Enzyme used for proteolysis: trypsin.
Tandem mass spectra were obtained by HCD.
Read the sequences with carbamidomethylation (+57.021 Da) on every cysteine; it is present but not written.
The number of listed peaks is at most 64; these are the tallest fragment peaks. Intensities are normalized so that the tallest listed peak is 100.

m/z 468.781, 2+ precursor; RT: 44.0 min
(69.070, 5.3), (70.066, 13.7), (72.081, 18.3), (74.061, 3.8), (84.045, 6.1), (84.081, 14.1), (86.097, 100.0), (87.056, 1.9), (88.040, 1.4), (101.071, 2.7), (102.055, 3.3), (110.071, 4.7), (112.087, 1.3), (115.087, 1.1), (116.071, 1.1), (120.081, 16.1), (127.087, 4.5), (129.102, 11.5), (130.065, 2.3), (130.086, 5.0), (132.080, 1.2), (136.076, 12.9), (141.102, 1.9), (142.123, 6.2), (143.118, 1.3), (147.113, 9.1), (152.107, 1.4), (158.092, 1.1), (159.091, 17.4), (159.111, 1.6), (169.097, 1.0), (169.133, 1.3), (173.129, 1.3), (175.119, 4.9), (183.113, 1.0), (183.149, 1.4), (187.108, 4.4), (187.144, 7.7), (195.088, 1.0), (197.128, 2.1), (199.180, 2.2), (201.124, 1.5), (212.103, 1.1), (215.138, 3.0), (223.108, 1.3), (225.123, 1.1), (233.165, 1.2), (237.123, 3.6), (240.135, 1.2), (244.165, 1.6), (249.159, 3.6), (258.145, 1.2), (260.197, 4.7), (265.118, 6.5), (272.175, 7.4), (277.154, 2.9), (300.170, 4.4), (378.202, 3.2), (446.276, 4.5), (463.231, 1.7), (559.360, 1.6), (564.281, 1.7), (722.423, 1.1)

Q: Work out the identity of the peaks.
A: 147.11: y1, 260.20: y2, 446.28: y3, 559.36: y4, 722.42: y5, 215.14: b2, 378.20: b3, 129.10: y1-18, 130.09: y1-17, 197.13: b2-18, 187.14: a2, 237.12: int TY-28, 249.16: int YI-28, 265.12: int TY, 272.18: int IW-28, 277.15: int YI, 300.17: int IW, 463.23: int YIW, 564.28: int TYIW, 74.06: imm(T), 84.08: imm(K-17), 86.10: imm(L/I), 136.08: imm(Y), 159.09: imm(W)

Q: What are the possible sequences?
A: ITYIWIK [98%]

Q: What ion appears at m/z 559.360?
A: Ion: y4. m/z: 559.360. Corresponds to the last 4 residues (IWIK), charge 1+.

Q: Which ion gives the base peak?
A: The peak at m/z 86.097 comes from imm(L/I), that is, the immonium ion of leucine or isoleucine.

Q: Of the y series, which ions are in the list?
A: y1, y2, y3, y4 and y5.